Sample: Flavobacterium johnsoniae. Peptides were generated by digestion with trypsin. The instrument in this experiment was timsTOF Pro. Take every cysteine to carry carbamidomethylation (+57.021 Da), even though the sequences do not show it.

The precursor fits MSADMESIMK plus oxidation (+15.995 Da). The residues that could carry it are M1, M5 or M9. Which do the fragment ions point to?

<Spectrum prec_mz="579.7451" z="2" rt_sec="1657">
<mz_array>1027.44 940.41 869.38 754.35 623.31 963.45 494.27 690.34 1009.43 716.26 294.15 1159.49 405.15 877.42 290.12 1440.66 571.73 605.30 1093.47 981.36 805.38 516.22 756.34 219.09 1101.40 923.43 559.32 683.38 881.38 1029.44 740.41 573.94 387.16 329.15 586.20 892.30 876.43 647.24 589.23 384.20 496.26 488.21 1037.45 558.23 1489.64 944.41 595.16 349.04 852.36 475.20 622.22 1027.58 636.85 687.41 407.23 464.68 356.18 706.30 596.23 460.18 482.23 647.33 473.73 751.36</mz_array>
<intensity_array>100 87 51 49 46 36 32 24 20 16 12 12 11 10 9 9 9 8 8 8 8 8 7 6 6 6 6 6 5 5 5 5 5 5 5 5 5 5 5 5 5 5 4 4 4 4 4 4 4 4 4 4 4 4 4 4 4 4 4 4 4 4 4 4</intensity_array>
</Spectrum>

What is seen for y2 at 294.15, y4 at 494.27 and y5 at 623.31 fits M9 and does not fit M5. The site that agrees with y7 at 869.38, y8 at 940.41 and y9 at 1027.44 is M9 and not M1. Result: site M9, MSADMESIM[+15.9949]K.

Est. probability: 99%
Peak labels:
  290.12 b3
  294.15 y2
  405.15 b4
  407.23 y3
  494.27 y4
  605.30 y5-H2O
  623.31 y5
  754.35 y6
  805.38 y7-CH4SO
  869.38 y7
  940.41 y8
  963.45 y9-CH4SO
  1009.43 y9-H2O
  1027.44 y9